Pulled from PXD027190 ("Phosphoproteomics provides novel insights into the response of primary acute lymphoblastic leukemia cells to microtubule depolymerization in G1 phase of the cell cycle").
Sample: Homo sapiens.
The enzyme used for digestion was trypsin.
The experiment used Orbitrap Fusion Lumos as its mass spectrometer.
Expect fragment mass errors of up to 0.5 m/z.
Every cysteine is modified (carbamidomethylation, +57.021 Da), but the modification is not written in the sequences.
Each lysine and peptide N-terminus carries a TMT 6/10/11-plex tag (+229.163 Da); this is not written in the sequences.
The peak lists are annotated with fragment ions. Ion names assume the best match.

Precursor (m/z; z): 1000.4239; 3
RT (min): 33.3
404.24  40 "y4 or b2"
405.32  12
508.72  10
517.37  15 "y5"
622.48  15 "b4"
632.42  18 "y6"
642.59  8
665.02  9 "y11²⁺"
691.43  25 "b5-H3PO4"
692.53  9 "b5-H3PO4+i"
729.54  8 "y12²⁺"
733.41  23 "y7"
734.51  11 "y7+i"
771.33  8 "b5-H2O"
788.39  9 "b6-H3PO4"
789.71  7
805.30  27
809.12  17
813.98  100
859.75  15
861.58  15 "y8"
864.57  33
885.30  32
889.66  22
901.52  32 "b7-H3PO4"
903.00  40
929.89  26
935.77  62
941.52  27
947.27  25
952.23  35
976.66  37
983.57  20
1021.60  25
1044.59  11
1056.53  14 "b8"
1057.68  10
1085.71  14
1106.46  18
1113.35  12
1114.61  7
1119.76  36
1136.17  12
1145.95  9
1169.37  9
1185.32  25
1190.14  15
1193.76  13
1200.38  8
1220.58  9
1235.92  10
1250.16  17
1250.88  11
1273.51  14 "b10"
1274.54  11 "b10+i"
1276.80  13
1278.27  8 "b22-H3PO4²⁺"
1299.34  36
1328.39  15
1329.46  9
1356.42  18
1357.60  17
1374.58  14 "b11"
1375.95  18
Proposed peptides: {"SSAFS[Phospho]PLGGCTPAECFCQTDIGGDR": 0.75, "SS[Phospho]AFSPLGGCTPAECFCQTDIGGDR": 0.15, "S[Phospho]SAFSPLGGCTPAECFCQTDIGGDR": 0.10}
These differ only in where the modification sits.
Protein: A-kinase anchor protein 11 (AKAP11, Q9UKA4)
Taxon: Homo sapiens